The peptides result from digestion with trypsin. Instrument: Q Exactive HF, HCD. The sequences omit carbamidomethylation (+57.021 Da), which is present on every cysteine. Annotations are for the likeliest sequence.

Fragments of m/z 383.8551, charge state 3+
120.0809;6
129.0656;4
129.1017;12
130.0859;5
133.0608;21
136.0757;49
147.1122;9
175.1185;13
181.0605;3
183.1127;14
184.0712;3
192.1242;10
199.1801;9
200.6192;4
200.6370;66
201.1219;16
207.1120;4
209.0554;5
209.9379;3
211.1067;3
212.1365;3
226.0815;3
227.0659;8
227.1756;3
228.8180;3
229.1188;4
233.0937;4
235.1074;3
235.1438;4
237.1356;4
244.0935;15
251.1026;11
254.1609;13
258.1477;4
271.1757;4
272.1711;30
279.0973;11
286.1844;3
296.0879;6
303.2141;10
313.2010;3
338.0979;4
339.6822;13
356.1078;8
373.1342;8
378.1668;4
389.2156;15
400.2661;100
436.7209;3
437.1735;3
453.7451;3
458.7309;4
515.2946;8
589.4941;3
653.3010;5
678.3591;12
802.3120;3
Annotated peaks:
| m/z | ion |
|---|---|
| 147.11 | y1 +K |
| 303.21 | y2 +R |
| 400.27 | y3 +P |
| 200.64 | y3^2+ |
| 515.29 | y4 +D |
| 258.15 | y4^2+ |
| 678.36 | y5 +Y |
| 339.68 | y5^2+ |
| 389.22 | y6^2+ +V |
| 453.75 | y7^2+ +E |
| 244.09 | b2 +DQ |
| 373.13 | b3 +E |
| 129.10 | y1-H2O |
| 130.09 | y1-NH3 |
| 286.18 | y2-NH3 |
| 192.12 | y3-NH3^2+ |
| 226.08 | b2-H2O |
| 227.07 | b2-NH3 |
| 356.11 | b3-NH3 |
| 201.12 | internal EV-CO |
| 211.11 | internal EV-H2O |
| 229.12 | internal EV |
| 251.10 | internal YD-CO |
| 254.16 | internal PR |
| 279.10 | internal YD |
| 378.17 | internal VYD |
| 136.08 | imm Y |
Suggested sequence: DQEVYDPRK
Posterior probability: 0.99
Other contenders: n/a
Elemental formula: C49H76N14O18